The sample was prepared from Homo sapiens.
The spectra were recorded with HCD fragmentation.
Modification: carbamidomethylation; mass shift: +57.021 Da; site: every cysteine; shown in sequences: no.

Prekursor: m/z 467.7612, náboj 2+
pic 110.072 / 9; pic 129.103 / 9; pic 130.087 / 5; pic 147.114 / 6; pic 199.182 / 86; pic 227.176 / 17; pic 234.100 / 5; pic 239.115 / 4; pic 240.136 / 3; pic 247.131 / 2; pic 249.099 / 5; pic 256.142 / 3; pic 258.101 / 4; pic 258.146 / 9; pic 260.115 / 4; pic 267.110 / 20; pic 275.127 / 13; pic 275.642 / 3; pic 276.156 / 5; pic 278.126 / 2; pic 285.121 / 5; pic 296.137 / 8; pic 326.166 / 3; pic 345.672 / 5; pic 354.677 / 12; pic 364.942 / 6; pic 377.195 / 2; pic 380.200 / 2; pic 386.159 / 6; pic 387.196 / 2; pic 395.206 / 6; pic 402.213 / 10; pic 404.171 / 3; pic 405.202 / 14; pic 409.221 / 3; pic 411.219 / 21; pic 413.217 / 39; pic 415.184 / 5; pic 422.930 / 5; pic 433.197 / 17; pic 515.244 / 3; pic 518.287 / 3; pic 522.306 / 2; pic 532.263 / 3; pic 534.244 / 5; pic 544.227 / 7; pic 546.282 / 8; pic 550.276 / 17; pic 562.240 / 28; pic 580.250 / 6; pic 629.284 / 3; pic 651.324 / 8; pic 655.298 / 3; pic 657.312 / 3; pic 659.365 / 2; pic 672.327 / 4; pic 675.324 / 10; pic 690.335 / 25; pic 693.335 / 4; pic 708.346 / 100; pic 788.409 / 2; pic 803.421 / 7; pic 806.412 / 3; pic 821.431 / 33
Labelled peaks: 147.114 is y1+, 276.156 is y2+, 413.217 is y3+, 550.276 is y4+, 275.642 is y4++, 651.324 is y5+, 326.166 is y5++, 708.346 is y6+, 354.677 is y6++, 821.431 is y7+, 411.219 is y7++, 227.176 is b2+, 522.306 is b5+, 659.365 is b6+, 788.409 is b7+, 129.103 is y1-H2O+, 130.087 is y1-NH3+, 258.146 is y2-H2O+, 395.206 is y3-H2O+, 532.263 is y4-H2O+, 690.335 is y6-H2O+, 345.672 is y6-H2O++, 803.421 is y7-H2O+, 402.213 is y7-H2O++, 199.182 is a2+, 239.115 is internal TH, 247.131 is internal HH-CO, 249.099 is internal HE-H2O, 267.110 is internal HE, 275.127 is internal HH, 278.126 is internal GTH-H2O, 296.137 is internal GTH, 386.159 is internal HHE-H2O, 404.171 is internal HHE, 409.221 is internal LGTH, 433.197 is internal GTHH, 110.072 is imm H
Match: ILGTHHEK
Est. probability: 99%
Modifications: none
Mass error: +5.0 ppm
Explained intensity: 78%
Backbone bonds with an ion: 7 of 7